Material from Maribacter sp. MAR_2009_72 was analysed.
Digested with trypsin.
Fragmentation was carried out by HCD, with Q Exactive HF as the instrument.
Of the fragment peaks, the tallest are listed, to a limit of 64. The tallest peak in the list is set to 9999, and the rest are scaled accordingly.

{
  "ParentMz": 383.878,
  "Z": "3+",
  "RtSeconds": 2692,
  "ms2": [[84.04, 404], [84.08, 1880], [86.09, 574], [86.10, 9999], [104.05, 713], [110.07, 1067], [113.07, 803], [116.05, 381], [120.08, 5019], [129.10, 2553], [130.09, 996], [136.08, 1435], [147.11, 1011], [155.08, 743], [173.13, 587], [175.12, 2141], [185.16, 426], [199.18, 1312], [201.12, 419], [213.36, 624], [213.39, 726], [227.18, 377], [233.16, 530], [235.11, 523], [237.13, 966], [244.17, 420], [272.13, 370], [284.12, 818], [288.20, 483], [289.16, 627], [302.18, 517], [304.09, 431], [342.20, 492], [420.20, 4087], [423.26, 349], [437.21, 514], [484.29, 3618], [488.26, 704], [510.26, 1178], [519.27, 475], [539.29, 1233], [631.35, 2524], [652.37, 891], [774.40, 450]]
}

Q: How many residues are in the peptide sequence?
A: A total of 9 residues.

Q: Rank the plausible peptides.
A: LRVDFVMNR (confidence 99%)

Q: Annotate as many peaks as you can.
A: 86.10: imm. L/I | 120.08: imm. F | 420.20: y3 | 484.29: b4 | 631.35: b5 | 175.12: y1 | 104.05: imm. M | 289.16: y2 | 519.27: y4 | 272.13: y2-17

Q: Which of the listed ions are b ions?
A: b4 and b5.

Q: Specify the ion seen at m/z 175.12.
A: m/z 175.12 is labelled y1, which refers to the last residue (R), charge 1+.

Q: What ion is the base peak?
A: m/z: 86.10 | Ion: imm. L/I | Description: the immonium ion of leucine or isoleucine